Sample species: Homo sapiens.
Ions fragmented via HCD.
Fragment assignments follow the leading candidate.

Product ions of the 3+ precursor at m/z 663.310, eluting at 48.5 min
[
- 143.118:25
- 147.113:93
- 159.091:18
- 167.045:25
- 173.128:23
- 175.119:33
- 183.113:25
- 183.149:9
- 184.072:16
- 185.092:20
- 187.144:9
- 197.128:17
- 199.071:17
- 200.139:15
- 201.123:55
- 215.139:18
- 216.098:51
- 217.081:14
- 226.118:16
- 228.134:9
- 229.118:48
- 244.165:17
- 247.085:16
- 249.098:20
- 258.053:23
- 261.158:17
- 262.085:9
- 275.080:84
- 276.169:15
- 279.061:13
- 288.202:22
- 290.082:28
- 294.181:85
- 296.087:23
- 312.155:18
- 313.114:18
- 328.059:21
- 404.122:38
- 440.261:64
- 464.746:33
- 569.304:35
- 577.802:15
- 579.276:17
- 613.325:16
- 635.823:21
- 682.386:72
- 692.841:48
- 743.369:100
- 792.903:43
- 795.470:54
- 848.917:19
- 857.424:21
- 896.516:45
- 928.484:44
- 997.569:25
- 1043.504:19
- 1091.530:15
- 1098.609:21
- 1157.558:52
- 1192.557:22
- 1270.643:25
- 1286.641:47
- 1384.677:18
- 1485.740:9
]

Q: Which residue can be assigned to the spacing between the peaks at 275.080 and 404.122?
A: Measured gap 129.042 versus residue mass 129.043: a match to glutamate (E).

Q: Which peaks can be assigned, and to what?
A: y1 +K = 147.113, y2 +F = 294.181, y3(2+) +V = 197.128, y7 = 928.484, y7(2+) = 464.746, y8 +D = 1043.504, y9 +N = 1157.558, y9(2+) = 579.276, y10 +L = 1270.643, y10(2+) = 635.823, y11 +N = 1384.677, y11(2+) = 692.841, y12 +T = 1485.740, y12(2+) = 743.369, y13(2+) +V = 792.903, y14(2+) +E = 857.424, b2 +NC(+57.02) = 275.080, b3 +E = 404.122, y2-H2O = 276.169, y14-NH3(2+) = 848.917, b2-NH3 = 258.053, a2 = 247.085, internal VT-CO = 173.128, internal VT-H2O = 183.113, internal ES-H2O = 199.071, internal NL-CO = 200.139, internal VT = 201.123, internal TN = 216.098, internal ES = 217.081, internal NL = 228.134, internal EV = 229.118, internal C(+57.02)E-CO = 262.085, internal C(+57.02)E = 290.082

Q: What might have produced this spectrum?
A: NC(+57.02)EVTNLNDYRESVFK [99%]

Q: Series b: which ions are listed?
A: b2 and b3.